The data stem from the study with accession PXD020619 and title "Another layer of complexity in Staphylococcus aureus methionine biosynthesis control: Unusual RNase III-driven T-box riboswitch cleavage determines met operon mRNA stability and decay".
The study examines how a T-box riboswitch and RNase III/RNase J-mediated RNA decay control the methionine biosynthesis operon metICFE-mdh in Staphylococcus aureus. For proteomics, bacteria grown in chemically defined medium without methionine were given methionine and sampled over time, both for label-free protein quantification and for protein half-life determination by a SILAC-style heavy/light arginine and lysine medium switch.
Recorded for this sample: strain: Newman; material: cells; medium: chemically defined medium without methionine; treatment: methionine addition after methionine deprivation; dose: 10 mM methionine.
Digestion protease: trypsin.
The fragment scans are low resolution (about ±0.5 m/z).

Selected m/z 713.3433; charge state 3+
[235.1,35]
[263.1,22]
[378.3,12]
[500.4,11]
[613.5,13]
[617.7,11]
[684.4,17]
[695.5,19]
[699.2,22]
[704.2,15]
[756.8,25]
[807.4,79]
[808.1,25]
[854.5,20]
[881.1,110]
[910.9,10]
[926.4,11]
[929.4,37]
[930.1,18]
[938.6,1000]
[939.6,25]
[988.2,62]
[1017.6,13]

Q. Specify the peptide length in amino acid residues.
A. 17 residues.

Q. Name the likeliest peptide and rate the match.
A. YVDFTDYEQVEK(+8)EITDK(+8)
How sure: 0.99

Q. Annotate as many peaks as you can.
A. a2 (235.1) | b3 (378.3) | y12(2+) (756.8) | y13(2+) (807.4) | y14(2+) (881.1) | y15-H2O(2+) (929.4) | y15(2+) (938.6) | y16(2+) (988.2)

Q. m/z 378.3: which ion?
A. Peak m/z 378.3 -> b3: the first 3 residues (YVD), charge 1+.

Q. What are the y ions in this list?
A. y12, y13, y14, y15 and y16.